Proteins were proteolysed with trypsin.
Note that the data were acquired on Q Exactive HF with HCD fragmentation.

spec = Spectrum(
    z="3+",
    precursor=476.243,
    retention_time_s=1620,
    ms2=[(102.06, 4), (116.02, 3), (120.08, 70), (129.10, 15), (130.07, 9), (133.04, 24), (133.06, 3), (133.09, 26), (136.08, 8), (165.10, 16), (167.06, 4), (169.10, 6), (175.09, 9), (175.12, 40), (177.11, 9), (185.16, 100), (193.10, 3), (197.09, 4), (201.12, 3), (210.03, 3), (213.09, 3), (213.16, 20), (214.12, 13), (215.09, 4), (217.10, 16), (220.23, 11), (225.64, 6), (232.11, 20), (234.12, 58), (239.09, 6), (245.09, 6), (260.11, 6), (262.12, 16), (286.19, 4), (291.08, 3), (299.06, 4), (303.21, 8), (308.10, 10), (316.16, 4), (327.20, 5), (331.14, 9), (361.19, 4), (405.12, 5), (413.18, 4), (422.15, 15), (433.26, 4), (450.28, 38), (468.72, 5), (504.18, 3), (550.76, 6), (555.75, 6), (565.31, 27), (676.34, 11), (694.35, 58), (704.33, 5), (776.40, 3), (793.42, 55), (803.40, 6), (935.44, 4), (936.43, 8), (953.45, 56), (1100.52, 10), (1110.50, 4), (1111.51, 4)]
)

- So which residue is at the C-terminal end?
  Residue: arginine (R).

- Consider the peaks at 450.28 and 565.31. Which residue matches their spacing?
  The residue mass of aspartate (D) is 115.03, which matches the gap of 115.03.

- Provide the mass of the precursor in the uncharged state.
  In daltons, 1425.707, from (m/z − 1.00728) × 3.

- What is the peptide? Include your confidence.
  LVNFC[+57.0215]VEDFKR, 99%

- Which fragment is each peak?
  imm. E: 102.06
imm. F: 120.08
imm. C(cam): 133.04
y1: 175.12
a2: 185.16
b2: 213.16
internal VN: 214.12
y3++: 225.64
internal C[+57.0215]V-CO: 232.11
internal NF-CO: 234.12
internal C[+57.0215]V: 260.11
internal NF: 262.12
y2-NH3: 286.19
y2: 303.21
internal FC[+57.0215]: 308.10
b3: 327.20
internal VNF: 361.19
internal NFC[+57.0215]: 422.15
y3-NH3: 433.26
y3: 450.28
y7-NH3++: 468.72
internal C[+57.0215]VED: 504.18
y8++: 550.76
y4: 565.31
y5-H2O: 676.34
y5: 694.35
y6-NH3: 776.40
y6: 793.42
y7-H2O: 935.44
y7-NH3: 936.43
y7: 953.45
y8: 1100.52

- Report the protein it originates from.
  Heat shock 70 kDa protein (P11144), residues 249 to 259.

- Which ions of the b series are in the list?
  b2 and b3.

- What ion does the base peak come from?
  Ion: a2. m/z: 185.16. Corresponds to the first 2 residues (LV), charge 1+, minus CO.